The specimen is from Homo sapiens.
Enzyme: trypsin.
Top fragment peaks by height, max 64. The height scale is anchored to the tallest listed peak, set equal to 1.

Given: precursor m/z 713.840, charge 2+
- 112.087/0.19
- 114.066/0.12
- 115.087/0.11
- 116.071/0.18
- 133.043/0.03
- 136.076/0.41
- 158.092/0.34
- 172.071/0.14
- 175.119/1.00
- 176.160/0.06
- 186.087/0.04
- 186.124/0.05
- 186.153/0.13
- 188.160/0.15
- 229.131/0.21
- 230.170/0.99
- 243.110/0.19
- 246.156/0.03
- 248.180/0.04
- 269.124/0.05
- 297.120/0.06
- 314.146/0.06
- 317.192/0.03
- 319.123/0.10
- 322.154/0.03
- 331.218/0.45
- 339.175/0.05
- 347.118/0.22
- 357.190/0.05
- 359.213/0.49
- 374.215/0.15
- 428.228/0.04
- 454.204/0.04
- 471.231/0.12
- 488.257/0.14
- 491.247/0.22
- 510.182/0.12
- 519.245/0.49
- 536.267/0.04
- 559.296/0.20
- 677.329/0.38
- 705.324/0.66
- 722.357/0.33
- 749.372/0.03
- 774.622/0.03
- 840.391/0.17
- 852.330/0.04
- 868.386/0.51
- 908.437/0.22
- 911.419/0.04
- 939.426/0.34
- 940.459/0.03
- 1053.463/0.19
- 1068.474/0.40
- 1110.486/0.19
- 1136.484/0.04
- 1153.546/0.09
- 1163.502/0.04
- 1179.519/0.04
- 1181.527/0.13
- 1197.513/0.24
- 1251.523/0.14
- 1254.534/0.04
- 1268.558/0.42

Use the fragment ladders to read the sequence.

Given a precursor m/z of 713.840 and a charge of 2+, the neutral mass equals 1425.665 Da.

y series, C-terminal end first, starting from the mass of water plus a proton (19.018):
y1 175.119: +156.101 = R
y2 246.156: +71.037 = A
y3 317.192: +71.036 = A
y4 374.215: +57.023 = G
y5 488.257: +114.042 = N
y6 559.296: +71.039 = A
y7 722.357: +163.061 = Y
y8 908.437: +186.080 = W
y9 1068.474: +160.037 = C(+57.02)
Delta (MH+ - last y): 358.20 = E with the terminal +229.16

b series from the N-terminal end, starting value H+ (1.007):
b1 359.213: +358.206 = E with the terminal +229.16
b2 519.245: +160.032 = C(+57.02)
b3 705.324: +186.079 = W
b4 868.386: +163.062 = Y
b5 939.426: +71.040 = A
b6 1053.463: +114.037 = N
b7 1110.486: +57.023 = G
b8 1181.527: +71.041 = A
From the final b ion to the full peptide (MH+, water subtracted): 227.14 = perhaps A + R, or L/I + N, or Q + V (order unknown)

The matched peptide reads (tmt)-EC(cam)WYANGAAR and has a calculated mass of 1425.666 Da.

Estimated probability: 0.99
Fragment annotation: {"175.119": "y1+", "230.170": "tag ion", "705.324": "b3+", "868.386": "b4+", "359.213": "b1+", "519.245": "b2+", "331.218": "a1+", "136.076": "imm. Y", "1068.474": "y9+", "677.329": "a3+", "158.092": "y1-NH3+", "939.426": "b5+", "722.357": "y7+", "347.118": "int. C(cam)W", "908.437": "y8+", "491.247": "a2+", "229.131": "y2-NH3+", "559.296": "y6+", "243.110": "int. ANG", "1110.486": "b7+", "1053.463": "b6+", "112.087": "imm. R-NH3", "840.391": "a4+", "374.215": "y4+", "172.071": "int. NG", "488.257": "y5+", "1181.527": "b8+", "510.182": "int. C(cam)WY", "471.231": "y5-NH3+", "319.123": "int. C(cam)W-CO", "314.146": "int. ANGA", "357.190": "y4-NH3+", "1163.502": "b8-H2O+", "186.087": "int. AN", "246.156": "y2+", "133.043": "imm. C(cam)", "317.192": "y3+"}